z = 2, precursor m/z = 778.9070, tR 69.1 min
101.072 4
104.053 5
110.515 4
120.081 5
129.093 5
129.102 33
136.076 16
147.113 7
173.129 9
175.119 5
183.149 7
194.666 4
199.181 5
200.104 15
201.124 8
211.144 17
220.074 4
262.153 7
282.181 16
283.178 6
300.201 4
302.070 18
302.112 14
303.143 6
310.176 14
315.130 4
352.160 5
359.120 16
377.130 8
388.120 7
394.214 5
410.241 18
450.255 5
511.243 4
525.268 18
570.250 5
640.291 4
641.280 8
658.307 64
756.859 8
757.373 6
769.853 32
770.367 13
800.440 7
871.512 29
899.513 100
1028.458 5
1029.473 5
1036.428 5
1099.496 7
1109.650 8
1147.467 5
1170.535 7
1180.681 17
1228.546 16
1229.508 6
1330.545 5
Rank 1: YRPLAQAVPLAQDD
Estimated confidence: 0.90
PTMs: none
Monoisotopic mass: 1555.7995 Da
Precursor error: -0.0 ppm
Matched intensity: 52%
Bonds covered: 4 of 13
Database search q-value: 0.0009
Precursor neutral mass: 1555.799 Da
Labelled peaks: {"101.07": "Q immonium", "136.08": "Y immonium", "282.18": "internal PLA", "303.14": "b2-NH3", "315.13": "internal AQD", "359.12": "y3-H2O", "377.13": "y3", "410.24": "internal PLAQ", "450.26": "b8++", "525.27": "internal PLAQD", "640.29": "y6-H2O", "641.28": "y6-NH3", "658.31": "y6", "757.37": "y7", "800.44": "b7", "871.51": "a8", "899.51": "b8", "1109.65": "b10", "1180.68": "b11"}

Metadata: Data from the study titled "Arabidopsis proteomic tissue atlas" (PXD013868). The biological material was derived from Arabidopsis thaliana. Conditions of this sample: strain: Columbia-0; genotype: wild type. Proteolysis was carried out with trypsin. Spectra were acquired by HCD fragmentation; the instrument was Q Exactive HF.